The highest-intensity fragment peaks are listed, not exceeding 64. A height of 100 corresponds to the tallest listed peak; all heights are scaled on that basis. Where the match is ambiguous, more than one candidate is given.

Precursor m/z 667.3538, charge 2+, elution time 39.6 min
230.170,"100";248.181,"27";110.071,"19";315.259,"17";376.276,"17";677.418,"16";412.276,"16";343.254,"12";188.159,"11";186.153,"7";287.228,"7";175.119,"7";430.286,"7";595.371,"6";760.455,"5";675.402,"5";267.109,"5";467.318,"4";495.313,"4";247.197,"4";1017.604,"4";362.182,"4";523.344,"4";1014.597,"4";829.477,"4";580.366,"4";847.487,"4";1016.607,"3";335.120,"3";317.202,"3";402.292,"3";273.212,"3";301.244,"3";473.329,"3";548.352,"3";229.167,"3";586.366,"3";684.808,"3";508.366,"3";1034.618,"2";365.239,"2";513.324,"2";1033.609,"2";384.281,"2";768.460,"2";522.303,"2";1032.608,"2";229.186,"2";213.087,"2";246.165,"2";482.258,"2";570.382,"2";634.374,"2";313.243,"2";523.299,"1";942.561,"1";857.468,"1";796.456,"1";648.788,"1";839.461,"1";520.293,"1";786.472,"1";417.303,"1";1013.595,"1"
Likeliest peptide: [TMT6plex]-IS[Phospho]M[Oxidation]PGFK[TMT6plex]
Confidence: very strong, 99%
Elemental formula: C52[13C]8H99N10[15N]2O17PS
Monoisotopic mass: 1332.6919 Da
Backbone bonds with an ion: 5 of 6
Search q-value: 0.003
From protein: Neuroblast differentiation-associated protein AHNAK (AHNAK, Q09666)
Residues the ladder does not order: S2-M3
Matched peaks: intact tag at 230.170; a1 at 315.259; y1 at 376.276; y4 at 677.418; b2-H3PO4 at 412.276; b1 at 343.254; y5-CH4SO at 760.455; y2 at 523.344; y3 at 580.366; a2 at 482.258

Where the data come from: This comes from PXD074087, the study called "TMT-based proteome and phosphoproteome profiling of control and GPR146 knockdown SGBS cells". The sample was taken from Homo sapiens. Experimental condition: strain: SGBS; material: preadipocyte cells; extract: TiO2-enriched phosphopeptides; multiplexed conditions: control and GPR146 knockdown, 3 replicates each. The enzyme used for digestion was trypsin. Spectra were recorded on Orbitrap Fusion Lumos using HCD fragmentation.